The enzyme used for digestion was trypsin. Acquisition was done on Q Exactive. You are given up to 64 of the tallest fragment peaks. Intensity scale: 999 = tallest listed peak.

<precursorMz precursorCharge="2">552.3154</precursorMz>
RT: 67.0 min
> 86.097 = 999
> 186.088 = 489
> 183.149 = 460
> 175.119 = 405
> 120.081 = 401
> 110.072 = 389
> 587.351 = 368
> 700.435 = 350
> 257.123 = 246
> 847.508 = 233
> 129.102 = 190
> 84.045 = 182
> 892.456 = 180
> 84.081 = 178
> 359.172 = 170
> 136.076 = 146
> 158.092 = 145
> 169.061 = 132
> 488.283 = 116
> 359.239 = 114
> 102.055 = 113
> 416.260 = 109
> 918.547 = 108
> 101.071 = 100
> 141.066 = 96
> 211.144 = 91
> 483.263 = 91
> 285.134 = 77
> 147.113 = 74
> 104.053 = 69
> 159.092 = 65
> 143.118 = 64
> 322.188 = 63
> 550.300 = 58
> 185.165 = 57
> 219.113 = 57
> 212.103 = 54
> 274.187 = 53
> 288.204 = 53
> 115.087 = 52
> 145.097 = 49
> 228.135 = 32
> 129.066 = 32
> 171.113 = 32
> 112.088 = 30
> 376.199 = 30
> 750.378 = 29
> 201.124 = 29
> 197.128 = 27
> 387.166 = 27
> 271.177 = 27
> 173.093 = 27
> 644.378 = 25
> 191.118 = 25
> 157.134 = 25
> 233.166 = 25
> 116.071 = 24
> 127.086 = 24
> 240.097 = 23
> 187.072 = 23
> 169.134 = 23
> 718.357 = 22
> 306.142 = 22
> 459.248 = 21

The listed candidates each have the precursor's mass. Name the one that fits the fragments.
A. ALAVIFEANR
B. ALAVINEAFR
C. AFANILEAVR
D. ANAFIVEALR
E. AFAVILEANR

ANAFIVEALR, option D. Matched ions (b and y): 1 for A, 2 for B, 5 for C, 10 for D and 2 for E.

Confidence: near certain
Peaks accounted for: y1 (175.119); y2 (288.204); y3 (359.239); y4 (488.283); y5 (587.351); y6 (700.435); y7 (847.508); y8 (918.547); b2 (186.088); b3 (257.123); y2-NH3 (271.177); b2-NH3 (169.061); b3-NH3 (240.097); b4-NH3 (387.166); a2 (158.092); internal AF-CO (191.118); internal AF (219.113); imm E-H2O (84.045); imm L/I (86.097); imm E (102.055); imm R-NH3 (112.088); imm F (120.081)